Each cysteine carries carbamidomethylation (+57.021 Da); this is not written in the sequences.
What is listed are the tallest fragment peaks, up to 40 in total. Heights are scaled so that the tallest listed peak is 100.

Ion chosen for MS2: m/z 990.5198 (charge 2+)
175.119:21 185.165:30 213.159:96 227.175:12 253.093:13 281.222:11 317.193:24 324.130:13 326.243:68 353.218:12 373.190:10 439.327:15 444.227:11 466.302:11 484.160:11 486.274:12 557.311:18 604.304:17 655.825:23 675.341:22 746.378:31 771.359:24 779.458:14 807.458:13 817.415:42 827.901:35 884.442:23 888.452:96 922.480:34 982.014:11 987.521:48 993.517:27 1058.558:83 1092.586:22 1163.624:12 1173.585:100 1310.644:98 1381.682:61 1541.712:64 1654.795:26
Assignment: VLILCAHDAVAAAASAEAAR - 0.99
Chemical formula: C84H142N26O27S; Theoretical neutral mass: 1979.0258 Da; Matched intensity: 94%; Protein: Periplasmic sugar-binding protein (rbsB, B5Y8T2); Residues: 91-110; Precursor neutral mass: 1979.025 Da
Ion assignments:
1173.585	y13
1310.644	y14
888.452	y10
213.159	b2
1058.558	y12
326.243	b3
1541.712	y16
1381.682	y15
987.521	y11
817.415	y9
827.901	y17^2+
922.480	b8
746.378	y8
185.165	a2
993.517	b9
1654.795	y17
771.359	y16^2+
317.193	y3
884.442	y18^2+
655.825	y14^2+
675.341	y7
1092.586	b10
175.119	y1
604.304	y6
439.327	b4
779.458	a7
253.093	int(HD)
324.130	int(AHD)
807.458	b7
1163.624	b11
227.175	int(LI)
982.014	p-NH3^2+
484.160	int(CAHD)

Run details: The sample: organism: SEM1b microbial consortium (Ruminiclostridium thermocellum, Coprothermobacter proteolyticus, Methanothermobacter thermautotrophicus and others); material: cells from culture; medium: spruce cellulose medium; time: 13 h. Proteins were proteolysed with trypsin. MS instrument: Q Exactive | fragmentation: HCD.